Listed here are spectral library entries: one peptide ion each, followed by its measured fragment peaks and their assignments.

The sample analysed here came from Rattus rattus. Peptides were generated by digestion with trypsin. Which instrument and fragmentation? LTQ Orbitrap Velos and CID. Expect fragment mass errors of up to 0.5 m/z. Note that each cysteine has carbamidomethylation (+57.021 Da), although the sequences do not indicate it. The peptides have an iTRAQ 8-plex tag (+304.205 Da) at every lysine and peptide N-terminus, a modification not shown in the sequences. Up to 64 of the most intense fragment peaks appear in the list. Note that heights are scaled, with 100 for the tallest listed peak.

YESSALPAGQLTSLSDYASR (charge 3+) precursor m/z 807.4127
333.4 4
354.3 12
467.4 4
468.3 3
496.3 12 y4
497.3 3 y4 isotope
550.4 4
568.4 3
591.0 3
597.4 3 b2
611.3 19 y5
612.4 8 y5 isotope
629.0 5
655.1 9 b10²⁺
680.5 4 y6-H2O
681.4 3
685.7 10
698.4 43 y6
699.4 17 y6 isotope
711.7 59 b11²⁺
712.5 9
715.7 4
724.7 19
733.7 19 y14²⁺
734.4 5
753.4 7
762.2 16 b12²⁺
781.3 3
811.5 6 y7
812.6 5
842.5 16 b5
843.6 7 b5 isotope
853.3 29 b14-H2O²⁺
854.0 3
862.2 12 b14²⁺
880.6 6
896.8 9 b15-H2O²⁺
897.8 3
898.6 22 y8
899.5 11 y8 isotope
905.8 24 b15²⁺
955.5 100 b6
956.5 43 b6 isotope
957.6 8
963.5 8 b16²⁺
970.6 3
981.6 7 y9-H2O
982.7 3 y9-H2O isotope
999.5 30 y9
1000.6 20 y9 isotope
1044.8 5 b17²⁺
1045.4 9
1080.5 31 b18²⁺
1081.1 8
1094.7 4
1112.6 7 y10
1123.8 15 b19²⁺
1180.7 3 b9
1205.7 3
1308.7 7 b10
1309.7 3 b10 isotope
1448.7 4 y14-NH3
1465.7 5 y14
1466.7 7
P(correct): 0.99